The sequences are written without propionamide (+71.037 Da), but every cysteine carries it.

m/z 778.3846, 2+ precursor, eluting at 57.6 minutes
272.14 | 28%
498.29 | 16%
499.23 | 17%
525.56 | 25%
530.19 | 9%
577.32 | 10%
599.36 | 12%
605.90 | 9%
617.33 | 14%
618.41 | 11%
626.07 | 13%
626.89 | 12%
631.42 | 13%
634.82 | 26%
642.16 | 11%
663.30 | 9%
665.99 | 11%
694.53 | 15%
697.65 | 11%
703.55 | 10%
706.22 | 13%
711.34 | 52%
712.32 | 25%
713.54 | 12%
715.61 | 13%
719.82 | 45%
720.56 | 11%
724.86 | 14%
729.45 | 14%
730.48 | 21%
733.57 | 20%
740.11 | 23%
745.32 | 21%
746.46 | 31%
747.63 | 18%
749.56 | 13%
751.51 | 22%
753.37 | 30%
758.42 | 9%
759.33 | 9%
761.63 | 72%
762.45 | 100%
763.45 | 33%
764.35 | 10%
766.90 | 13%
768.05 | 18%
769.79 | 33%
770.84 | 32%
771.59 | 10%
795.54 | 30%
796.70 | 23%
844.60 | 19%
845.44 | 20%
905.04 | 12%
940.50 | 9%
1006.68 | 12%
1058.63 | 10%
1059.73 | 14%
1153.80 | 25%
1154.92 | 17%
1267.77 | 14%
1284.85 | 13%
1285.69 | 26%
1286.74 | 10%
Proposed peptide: ILAN(+0.98)GEIVQDDDPR
P(correct): 0.40
Peaks accounted for: 272.14 -> y(2), 599.36 -> b(6), 617.33 -> y(5), 745.32 -> y(6), 769.79 -> precursor-H2O 2+

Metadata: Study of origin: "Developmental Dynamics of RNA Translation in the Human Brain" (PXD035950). Derived from Homo sapiens. Conditions of this sample: material: neurons. The enzyme used for digestion was trypsin. MS/MS on LTQ Orbitrap Velos, fragmentation by CID. Fragment masses are of low resolution, good to about 0.5 m/z.